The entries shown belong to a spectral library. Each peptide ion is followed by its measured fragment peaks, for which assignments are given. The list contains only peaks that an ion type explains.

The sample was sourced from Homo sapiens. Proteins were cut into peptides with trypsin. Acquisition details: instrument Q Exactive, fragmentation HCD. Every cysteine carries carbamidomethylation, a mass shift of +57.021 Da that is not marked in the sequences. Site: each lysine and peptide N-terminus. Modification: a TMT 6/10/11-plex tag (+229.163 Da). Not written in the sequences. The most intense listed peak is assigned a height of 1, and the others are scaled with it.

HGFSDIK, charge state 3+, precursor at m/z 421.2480
120.08[0.597] (immonium F)
184.12[0.343] (b1²⁺)
203.07[0.018] (internal SD)
212.63[0.100] (b2²⁺)
230.17[0.838] (intact tag)
320.67[0.120] (b4-H2O²⁺)
329.68[0.054] (b4²⁺)
339.23[0.106] (a1)
359.25[0.052] (y1-NH3)
367.23[0.290] (b1)
376.28[1.000] (y1)
378.19[0.060] (b5-H2O²⁺)
387.19[0.073] (b5²⁺)
424.25[0.445] (b2)
489.36[0.393] (y2)
543.32[0.081] (a3)
571.32[0.095] (b3)
586.38[0.021] (y3-H2O)
604.39[0.108] (y3)
640.34[0.019] (b4-H2O)
691.42[0.124] (y4)
773.38[0.183] (b5)
Estimated confidence: secure, 99%

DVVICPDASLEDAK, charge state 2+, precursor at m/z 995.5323
213.09[0.036] (internal PD)
230.17[0.434] (intact tag)
243.13[0.024] (internal LE)
284.12[0.051] (internal PDA)
345.20[0.580] (b1)
376.28[0.233] (y1)
416.27[0.313] (a2)
444.27[0.646] (b2)
447.31[0.826] (y2)
515.34[0.129] (a3)
543.33[1.000] (b3)
562.34[0.172] (y3)
628.42[0.051] (a4)
656.42[0.446] (b4)
691.38[0.145] (y4)
788.45[0.147] (a5)
804.47[0.049] (y5)
816.45[0.250] (b5)
891.50[0.086] (y6)
962.53[0.292] (y7)
1028.53[0.132] (b7)
1156.60[0.036] (y9-H2O)
1174.62[0.344] (y9)
1334.64[0.262] (y10)
1447.73[0.174] (y11)
1543.75[0.039] (b12)
1546.80[0.033] (y12)
Estimated confidence: secure, 99%

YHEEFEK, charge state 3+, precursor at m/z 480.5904
120.08[0.262] (immonium F)
136.08[0.452] (immonium Y)
230.17[1.000] (intact tag)
244.16[0.035] (y2-H2O²⁺)
265.65[0.353] (b2²⁺)
267.11[0.029] (internal HE)
330.17[0.343] (b3²⁺)
365.24[0.284] (a1)
376.28[0.911] (y1)
393.23[0.582] (b1)
394.69[0.247] (b4²⁺)
487.31[0.245] (y2-H2O)
502.30[0.254] (a2)
505.32[0.584] (y2)
530.29[0.684] (b2)
631.34[0.033] (a3)
652.39[0.341] (y3)
659.34[0.121] (b3)
760.38[0.030] (a4)
763.42[0.072] (y4-H2O)
781.43[0.085] (y4)
788.38[0.061] (b4)
Estimated confidence: secure, 99%